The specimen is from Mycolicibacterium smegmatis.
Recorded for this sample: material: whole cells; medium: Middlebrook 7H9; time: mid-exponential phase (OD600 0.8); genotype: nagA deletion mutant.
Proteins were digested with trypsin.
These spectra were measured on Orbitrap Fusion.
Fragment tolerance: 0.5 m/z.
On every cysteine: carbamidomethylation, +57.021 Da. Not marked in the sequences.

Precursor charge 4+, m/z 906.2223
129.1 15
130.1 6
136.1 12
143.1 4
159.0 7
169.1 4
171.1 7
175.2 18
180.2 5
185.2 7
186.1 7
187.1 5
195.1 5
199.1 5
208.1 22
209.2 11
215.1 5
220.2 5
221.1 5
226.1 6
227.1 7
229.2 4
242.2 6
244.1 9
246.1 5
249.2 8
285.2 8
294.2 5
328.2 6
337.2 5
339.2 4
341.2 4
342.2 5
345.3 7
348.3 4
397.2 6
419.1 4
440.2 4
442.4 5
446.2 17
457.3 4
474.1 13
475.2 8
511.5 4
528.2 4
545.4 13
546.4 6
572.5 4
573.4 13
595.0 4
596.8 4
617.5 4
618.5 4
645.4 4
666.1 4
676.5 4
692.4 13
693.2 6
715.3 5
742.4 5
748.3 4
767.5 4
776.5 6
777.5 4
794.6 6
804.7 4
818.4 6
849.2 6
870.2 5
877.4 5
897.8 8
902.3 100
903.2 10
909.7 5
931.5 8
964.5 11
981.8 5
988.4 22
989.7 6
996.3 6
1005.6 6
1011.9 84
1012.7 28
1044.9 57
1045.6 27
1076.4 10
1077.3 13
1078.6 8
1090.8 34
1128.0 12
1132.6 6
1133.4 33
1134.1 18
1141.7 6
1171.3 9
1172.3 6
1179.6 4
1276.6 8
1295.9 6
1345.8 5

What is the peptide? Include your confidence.
QPQHVAAVLAGLREPAGPWGPGRPTEAADAFEAVR (confident)

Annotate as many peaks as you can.
159.0 -> Imm-W; 175.2 -> y1; 208.1 -> b2-H2O; 226.1 -> b2; 337.2 -> b3-NH3; 345.3 -> y3; 474.1 -> y4 or b4-NH3; 573.4 -> b5-NH3; 692.4 -> y6; 693.2 -> y6 iso1; 1011.9 -> y30^3+; 1044.9 -> y31^3+; 1076.4 -> y21^2+; 1078.6 -> y10; 1133.4 -> y33^3+; 1179.6 -> y11; 1276.6 -> y12